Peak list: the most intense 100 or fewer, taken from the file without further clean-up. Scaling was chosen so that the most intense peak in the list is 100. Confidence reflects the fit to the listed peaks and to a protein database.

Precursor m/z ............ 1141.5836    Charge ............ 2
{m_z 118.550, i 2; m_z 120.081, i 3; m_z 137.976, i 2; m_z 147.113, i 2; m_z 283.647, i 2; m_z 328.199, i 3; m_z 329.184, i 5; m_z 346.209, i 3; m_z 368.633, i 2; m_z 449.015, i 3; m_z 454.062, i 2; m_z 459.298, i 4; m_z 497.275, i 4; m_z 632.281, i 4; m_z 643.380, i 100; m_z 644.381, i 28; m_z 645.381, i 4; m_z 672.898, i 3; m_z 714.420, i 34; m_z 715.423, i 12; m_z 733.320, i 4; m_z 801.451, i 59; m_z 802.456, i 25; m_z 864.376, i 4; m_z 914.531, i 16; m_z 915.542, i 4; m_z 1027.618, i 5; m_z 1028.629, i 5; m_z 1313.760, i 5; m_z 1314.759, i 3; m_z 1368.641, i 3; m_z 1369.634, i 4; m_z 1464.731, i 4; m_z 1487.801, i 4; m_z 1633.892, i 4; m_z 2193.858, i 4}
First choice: AFQTMATMSSAQLISAPSLQAK - 90%
PTMs: none; Chemical formula: C98H164N26O32S2; Theoretical neutral mass: 2281.1446 Da; Precursor error: +3.5 ppm; Share of listed intensity explained: 91%; Bond coverage: 9 of 21; Protein match: Transcriptional enhancer factor TEF-4 (TEAD2, Q15562); Organism: Homo sapiens
What each peak is: 643.380 y(6); 801.451 y(8); 714.420 y(7); 644.381 y(6) iso1; 802.456 y(8) iso1; 914.531 y(9); 715.423 y(7) iso1; 1028.629 y(10) iso1; 1027.618 y(10); 329.184 y(3)-17; 1313.760 y(13); 1369.634 b(13) iso1; 915.542 y(9) iso1; 864.376 b(8)-18; 632.281 b(6)-18; 497.275 int PSLQA; 459.298 y(4); 645.381 y(6) iso2; 1368.641 b(13); 346.209 y(3); 1314.759 y(13) iso1; 120.081 F immonium; 328.199 y(3)-18; 147.113 y(1)

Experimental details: Organism: Homo sapiens. Protease used: trypsin. Spectra were acquired by HCD fragmentation.